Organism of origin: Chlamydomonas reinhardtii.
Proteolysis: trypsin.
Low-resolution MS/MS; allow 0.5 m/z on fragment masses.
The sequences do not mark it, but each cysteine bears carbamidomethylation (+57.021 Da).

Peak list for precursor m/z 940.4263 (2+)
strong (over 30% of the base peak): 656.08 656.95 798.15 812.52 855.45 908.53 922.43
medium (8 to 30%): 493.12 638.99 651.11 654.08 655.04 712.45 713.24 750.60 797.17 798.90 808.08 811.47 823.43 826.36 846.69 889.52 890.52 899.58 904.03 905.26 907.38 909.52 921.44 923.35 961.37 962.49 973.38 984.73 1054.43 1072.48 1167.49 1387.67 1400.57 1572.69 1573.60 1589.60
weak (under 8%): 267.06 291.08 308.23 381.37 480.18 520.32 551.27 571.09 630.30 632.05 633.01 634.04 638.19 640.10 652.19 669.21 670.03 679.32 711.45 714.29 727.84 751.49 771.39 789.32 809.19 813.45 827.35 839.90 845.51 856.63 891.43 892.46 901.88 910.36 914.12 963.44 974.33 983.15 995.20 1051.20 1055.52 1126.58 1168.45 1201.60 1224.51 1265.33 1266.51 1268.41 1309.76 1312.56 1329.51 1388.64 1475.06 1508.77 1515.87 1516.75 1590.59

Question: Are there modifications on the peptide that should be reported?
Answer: Yes, list oxidation on M10.

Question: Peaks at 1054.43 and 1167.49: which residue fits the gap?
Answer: The peaks are 113.06 apart, matching leucine or isoleucine (L/I) with residue mass 113.08.

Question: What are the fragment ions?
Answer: 656.08 -> y6, 855.45 -> y16 2+, 656.95 -> y6 iso1, 1572.69 -> y15, 713.24 -> y7, 907.38 -> b9, 973.38 -> y9, 826.36 -> y8, 1054.43 -> b10, 1072.48 -> y10, 1589.60 -> b15, 1400.57 -> y13, 1387.67 -> b13, 1167.49 -> b11, 493.12 -> y5, 1573.60 -> y15 iso1, 1201.60 -> y11, 1168.45 -> b11 iso1, 1312.56 -> y12-NH3, 714.29 -> y7 iso1, 974.33 -> y9 iso1, 679.32 -> b7, 308.23 -> b3, 1388.64 -> b13 iso1, 1224.51 -> b12, 638.19 -> y6-H2O, 1590.59 -> b15 iso1, 1329.51 -> y12, 480.18 -> b5, 827.35 -> y8 iso1, 551.27 -> b6, 291.08 -> y3

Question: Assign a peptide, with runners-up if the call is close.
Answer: AVHGDAQEVM[Oxidation]LGYSDSGK - 0.99